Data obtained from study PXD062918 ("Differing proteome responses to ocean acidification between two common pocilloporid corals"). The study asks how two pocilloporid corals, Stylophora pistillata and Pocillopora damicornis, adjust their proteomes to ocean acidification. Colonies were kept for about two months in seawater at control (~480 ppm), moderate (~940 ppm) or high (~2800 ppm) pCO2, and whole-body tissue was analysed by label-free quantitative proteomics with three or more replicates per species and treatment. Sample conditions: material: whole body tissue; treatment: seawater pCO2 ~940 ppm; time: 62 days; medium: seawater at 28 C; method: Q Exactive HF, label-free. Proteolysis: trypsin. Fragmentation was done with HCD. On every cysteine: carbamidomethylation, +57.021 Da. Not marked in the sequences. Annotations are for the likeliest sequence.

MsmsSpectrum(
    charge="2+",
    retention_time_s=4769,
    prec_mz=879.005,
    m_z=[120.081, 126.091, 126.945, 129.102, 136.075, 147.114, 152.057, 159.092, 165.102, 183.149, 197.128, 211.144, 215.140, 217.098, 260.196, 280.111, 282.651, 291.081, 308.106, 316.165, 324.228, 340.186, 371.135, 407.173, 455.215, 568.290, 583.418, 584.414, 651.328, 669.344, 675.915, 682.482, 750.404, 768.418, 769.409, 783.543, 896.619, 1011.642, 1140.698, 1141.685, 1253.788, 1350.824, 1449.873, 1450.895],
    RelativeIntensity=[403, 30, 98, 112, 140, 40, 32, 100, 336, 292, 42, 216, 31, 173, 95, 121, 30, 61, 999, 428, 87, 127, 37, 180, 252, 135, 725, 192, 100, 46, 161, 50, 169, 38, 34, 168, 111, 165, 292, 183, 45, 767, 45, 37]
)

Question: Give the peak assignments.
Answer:
m/z 147.11: y1 +K
m/z 260.20: y2 +L
m/z 583.42: y5 +PLI
m/z 682.48: y6 +V
m/z 783.54: y7 +T
m/z 896.62: y8 +I
m/z 1011.64: y9 +D
m/z 1140.70: y10 +E
m/z 1253.79: y11 +I
m/z 1350.82: y12 +P
m/z 675.92: y12^2+
m/z 1449.87: y13 +V
m/z 308.11: b2 +FC
m/z 407.17: b3 +V
m/z 129.10: y1-18
m/z 280.11: a2
m/z 183.15: int. PI-28
m/z 197.13: int. VP
m/z 211.14: int. PI
m/z 215.14: int. IT
m/z 324.23: int. PLI
m/z 340.19: int. PIE
m/z 455.22: int. PIED
m/z 669.34: int. PIEDIT
m/z 120.08: imm F

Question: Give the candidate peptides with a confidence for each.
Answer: FCVPIEDITVPLILK
Match probability: 90%

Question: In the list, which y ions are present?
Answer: y1, y2, y5, y6, y7, y8, y9, y10, y11, y12 and y13.